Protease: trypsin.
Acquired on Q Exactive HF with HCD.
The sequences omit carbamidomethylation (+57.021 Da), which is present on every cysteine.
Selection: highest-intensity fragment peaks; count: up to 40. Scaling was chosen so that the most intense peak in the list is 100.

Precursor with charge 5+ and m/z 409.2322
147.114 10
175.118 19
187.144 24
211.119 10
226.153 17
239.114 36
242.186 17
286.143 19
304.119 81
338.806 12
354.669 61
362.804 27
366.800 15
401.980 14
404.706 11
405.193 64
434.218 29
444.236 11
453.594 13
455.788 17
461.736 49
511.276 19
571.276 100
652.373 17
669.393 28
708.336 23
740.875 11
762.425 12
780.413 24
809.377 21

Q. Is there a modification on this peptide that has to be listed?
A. No modification to report.

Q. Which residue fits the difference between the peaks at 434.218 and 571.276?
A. The step is 137.058; histidine (H) has residue mass 137.059 and matches it.

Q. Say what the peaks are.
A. 175.118 [y1 +R], 434.218 [y3 +MQ], 571.276 [y4 +H], 286.143 [y4 2+], 708.336 [y5 +H], 354.669 [y5 2+], 809.377 [y6 +T], 405.193 [y6 2+], 461.736 [y7 2+ +I], 511.276 [y8 2+ +V], 242.186 [b2 +IK], 211.119 [int TH-CO], 226.153 [int KP], 239.114 [int TH]

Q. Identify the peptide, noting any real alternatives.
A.
#1 IKPKPIDTQVITHHMQR, high, 99%

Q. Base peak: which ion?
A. Peak m/z 571.276 -> y4: the last 4 residues (HMQR), charge 1+.